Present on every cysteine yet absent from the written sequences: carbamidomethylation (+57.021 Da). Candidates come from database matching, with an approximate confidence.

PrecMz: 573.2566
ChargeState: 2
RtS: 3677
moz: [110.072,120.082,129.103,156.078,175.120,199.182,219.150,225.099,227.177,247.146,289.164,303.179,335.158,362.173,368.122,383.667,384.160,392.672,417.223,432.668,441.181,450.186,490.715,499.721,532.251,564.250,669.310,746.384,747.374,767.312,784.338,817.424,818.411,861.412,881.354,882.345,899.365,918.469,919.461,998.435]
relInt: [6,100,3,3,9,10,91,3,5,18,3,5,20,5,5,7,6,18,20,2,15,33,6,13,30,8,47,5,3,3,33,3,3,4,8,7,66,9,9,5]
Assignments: 175.120 -> y1, 303.179 -> y2, 417.223 -> y3, 532.251 -> y4, 669.310 -> y5, 335.158 -> y5^2, 784.338 -> y6, 392.672 -> y6^2, 899.365 -> y7, 450.186 -> y7^2, 998.435 -> y8, 499.721 -> y8^2, 247.146 -> b2, 362.173 -> b3, 767.312 -> y6-NH3, 383.667 -> y6-H2O^2, 384.160 -> y6-NH3^2, 881.354 -> y7-H2O, 882.345 -> y7-NH3, 441.181 -> y7-H2O^2, 490.715 -> y8-H2O^2, 219.150 -> a2, 564.250 -> p-H2O^2, 368.122 -> int. DN(+0.98)H, 110.072 -> H immonium, 120.082 -> F immonium
Rank 1: FVDN(+0.98)HDNQR (99%)
Calculated monoisotopic mass: 1144.4897 Da
Mass error: +7.8 ppm
Intensity explained: 90%
Order taken from the database: none

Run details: Origin (species): Homo sapiens. Experimental condition: material: saliva; clinical group: healthy. The fragmentation method was HCD.